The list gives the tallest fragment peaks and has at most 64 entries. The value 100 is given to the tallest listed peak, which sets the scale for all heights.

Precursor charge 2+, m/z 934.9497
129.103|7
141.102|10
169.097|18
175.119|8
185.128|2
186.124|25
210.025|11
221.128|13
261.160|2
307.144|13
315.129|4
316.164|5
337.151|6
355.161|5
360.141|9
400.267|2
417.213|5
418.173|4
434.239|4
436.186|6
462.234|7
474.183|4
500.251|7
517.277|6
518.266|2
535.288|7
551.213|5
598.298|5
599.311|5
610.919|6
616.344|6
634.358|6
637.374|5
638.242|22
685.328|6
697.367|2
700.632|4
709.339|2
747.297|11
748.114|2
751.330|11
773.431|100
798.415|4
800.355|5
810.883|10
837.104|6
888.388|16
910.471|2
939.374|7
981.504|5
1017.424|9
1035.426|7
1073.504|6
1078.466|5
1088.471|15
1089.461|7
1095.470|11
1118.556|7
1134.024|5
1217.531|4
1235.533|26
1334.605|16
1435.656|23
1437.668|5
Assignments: y1-18 at 129.103, a2 at 221.128, y2 at 307.144, b3-17 at 417.213, y3-18 at 418.173, b3 at 434.239, y3 at 436.186, b4-18 at 517.277, b4-17 at 518.266, b4 at 535.288, y4 at 551.213, b5-18 at 616.344, b5 at 634.358, y5 at 638.242, y6 at 751.330, y13^2 at 810.883, y7 at 888.388, b8 at 981.504, y8 at 1017.424, y9 at 1088.471, b9 at 1118.556, y10-18 at 1217.531, y10 at 1235.533, y11 at 1334.605, y12 at 1435.656
Putative IDs:
* TFK[+57.0215]TVFAEHISDEC[+57.0215]K | 0.45
* [+57.0215]-TFKTVFAEHISDEC[+57.0215]K | 0.45
Positional isomers that this scan does not fully resolve.
From protein: Large ribosomal subunit protein uL3 (RPL3, P39023) | Position in protein: 101-115

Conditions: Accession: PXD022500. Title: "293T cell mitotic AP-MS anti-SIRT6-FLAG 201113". The sample derives from Homo sapiens. The sample: strain: HEK293T; material: cells; treatment: paclitaxel (mitotic arrest); time: mitosis; medium: DMEM with 10% fetal bovine serum; extract: anti-FLAG immunoprecipitation, in-gel digest. Proteolytic enzyme: trypsin. The mass spectrometer used was Q Exactive HF, with HCD as the fragmentation method.